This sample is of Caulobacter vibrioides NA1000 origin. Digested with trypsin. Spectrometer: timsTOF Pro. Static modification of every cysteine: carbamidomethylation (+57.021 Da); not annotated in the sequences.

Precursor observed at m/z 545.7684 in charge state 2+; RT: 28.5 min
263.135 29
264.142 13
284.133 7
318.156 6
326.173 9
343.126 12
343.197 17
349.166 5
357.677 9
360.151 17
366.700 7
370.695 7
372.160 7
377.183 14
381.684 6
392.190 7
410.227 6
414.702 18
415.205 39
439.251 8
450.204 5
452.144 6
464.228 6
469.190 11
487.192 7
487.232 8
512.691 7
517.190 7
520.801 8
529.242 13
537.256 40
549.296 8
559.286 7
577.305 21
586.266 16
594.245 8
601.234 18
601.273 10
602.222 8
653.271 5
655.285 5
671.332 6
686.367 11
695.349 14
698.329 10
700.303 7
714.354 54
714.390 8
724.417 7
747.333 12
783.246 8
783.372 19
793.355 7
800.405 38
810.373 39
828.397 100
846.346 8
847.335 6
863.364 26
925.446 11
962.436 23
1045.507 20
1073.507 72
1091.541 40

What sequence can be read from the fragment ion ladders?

Precursor m/z = 545.7684, charge = 2+, neutral mass = 1089.522 Da.

y ladder as read from the C-terminus, with water plus a proton (19.018) as the base:
y2 263.135: +244.117 = a gap, perhaps F + P, or L/I + M
y3 377.183: +114.048 = N
y5 601.273: +224.090 = a gap, perhaps H + S
y7 863.364: +262.091 = a gap, perhaps D + F, or M + M
y8 962.436: +99.072 = V
Taking the last y ion from MH+ leaves 128.09 = K

b fragments, read from the N-terminus, starting with one proton (1.007):
b 343.197: +342.190 = a gap, perhaps R + W
b 577.305: +234.108 = a gap, perhaps A + Y, or F + S, or H + P
b 714.354: +137.049 = H
b 828.397: +114.043 = N
b 925.446: +97.049 = P
Delta mass, final b ion to full peptide (MH+ minus water): 147.07 = F

The complement of y 863.364 lies 115.02 from b 343.197: D
The complement of y 601.273 lies 147.07 from b 343.197: F
The complement of y 601.273 lies 87.04 from b 577.305: S

The peptide assignment is KVDFSHNPF, for which the calculated mass is 1089.524 Da.

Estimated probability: 99%
Annotation: 263.14: y2 | 377.18: y3 | 601.27: y5 | 863.36: y7 | 962.44: y8 | 343.20: b3 | 577.31: b5 | 714.35: b6 | 357.68: b6++ | 828.40: b7 | 414.70: b7++ | 925.45: b8 | 360.15: y3-NH3 | 846.35: y7-NH3 | 326.17: b3-NH3 | 559.29: b5-H2O | 349.17: b6-NH3++ | 810.37: b7-H2O | 800.41: a7 | 537.26: p-NH3++ | 487.19: DFSH internal